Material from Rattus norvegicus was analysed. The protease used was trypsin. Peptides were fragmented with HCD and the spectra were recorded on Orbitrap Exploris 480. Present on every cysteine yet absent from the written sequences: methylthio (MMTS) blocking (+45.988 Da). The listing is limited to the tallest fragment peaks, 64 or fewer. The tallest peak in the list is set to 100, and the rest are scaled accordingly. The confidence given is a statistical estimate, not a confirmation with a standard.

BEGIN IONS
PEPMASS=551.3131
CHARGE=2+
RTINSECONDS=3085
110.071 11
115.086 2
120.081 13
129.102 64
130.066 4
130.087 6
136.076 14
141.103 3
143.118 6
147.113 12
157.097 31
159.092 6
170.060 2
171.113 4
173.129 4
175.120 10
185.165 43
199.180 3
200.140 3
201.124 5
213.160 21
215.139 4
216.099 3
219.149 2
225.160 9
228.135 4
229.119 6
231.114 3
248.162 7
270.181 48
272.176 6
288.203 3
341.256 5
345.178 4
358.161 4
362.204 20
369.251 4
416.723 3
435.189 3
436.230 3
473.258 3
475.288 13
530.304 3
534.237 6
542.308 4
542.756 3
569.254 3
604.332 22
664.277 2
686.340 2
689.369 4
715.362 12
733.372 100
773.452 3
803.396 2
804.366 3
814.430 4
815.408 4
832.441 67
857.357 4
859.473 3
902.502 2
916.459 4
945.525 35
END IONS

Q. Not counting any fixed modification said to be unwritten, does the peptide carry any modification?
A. No reportable modification.

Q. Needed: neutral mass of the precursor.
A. The m/z less the proton mass (1.00728), all multiplied by 2, is 1100.612 Da.

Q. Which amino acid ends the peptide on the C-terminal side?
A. That is lysine (K).

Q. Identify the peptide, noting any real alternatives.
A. GVLVEEINTK (very high)

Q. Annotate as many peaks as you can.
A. {"y1": 147.113, "y2": 248.162, "y3": 362.204, "y4": 475.288, "y5": 604.332, "y6": 733.372, "y7": 832.441, "y7^2+": 416.723, "y8": 945.525, "b2": 157.097, "b3": 270.181, "b4": 369.251, "y1-NH3": 130.087, "y3-NH3": 345.178, "y6-H2O": 715.362, "y7-H2O": 814.430, "y7-NH3": 815.408, "a2": 129.102, "a4": 341.256, "p-H2O^2+": 542.308, "internal-VL-CO": 185.165, "internal-IN-CO": 200.140, "internal-VE-CO": 201.124, "internal-VL": 213.160, "internal-NT": 216.099, "internal-IN": 228.135, "internal-VE": 229.119, "internal-VEE": 358.161}

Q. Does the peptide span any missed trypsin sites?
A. Zero missed sites.

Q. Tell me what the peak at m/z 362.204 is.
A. The peak at m/z 362.204 belongs to y3, i.e. the last 3 residues (NTK), charge 1+.